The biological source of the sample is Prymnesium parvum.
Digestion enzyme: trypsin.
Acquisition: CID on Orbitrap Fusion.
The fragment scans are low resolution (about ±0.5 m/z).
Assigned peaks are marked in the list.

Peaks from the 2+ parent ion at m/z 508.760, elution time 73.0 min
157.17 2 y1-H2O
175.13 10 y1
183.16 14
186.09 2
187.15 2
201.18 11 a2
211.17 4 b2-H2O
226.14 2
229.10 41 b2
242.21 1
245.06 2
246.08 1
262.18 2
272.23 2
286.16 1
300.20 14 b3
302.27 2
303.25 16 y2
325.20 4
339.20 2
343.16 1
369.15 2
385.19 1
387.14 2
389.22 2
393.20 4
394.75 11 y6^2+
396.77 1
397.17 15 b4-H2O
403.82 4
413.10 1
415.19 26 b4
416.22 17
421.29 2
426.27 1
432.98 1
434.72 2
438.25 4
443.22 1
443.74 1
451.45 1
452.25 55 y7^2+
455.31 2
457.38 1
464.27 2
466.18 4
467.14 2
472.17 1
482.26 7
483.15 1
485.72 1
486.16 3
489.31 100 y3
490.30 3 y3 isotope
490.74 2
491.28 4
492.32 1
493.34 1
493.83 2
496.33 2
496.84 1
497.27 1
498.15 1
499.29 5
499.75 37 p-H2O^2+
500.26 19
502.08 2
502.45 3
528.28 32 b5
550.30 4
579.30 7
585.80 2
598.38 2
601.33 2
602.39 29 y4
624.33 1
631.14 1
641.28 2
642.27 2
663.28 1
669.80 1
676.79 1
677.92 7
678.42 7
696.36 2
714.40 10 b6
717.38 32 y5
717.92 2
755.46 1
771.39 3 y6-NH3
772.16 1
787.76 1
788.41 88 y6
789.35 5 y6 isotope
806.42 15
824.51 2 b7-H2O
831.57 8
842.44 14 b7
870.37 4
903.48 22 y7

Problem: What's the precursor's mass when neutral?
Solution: The expression (m/z − 1.00728) × 2 evaluates to 1015.505 Da.

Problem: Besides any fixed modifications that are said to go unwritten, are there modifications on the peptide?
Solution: No modifications to list.

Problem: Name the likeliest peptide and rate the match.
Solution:
- LDADIWQR (99%)

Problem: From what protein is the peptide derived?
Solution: UDP-galactose transporter (AB1Y20_012851, A0AB34IKI8), residues 99 to 106.

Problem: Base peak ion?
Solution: It is y3 at m/z 489.31: the last 3 residues (WQR), charge 1+.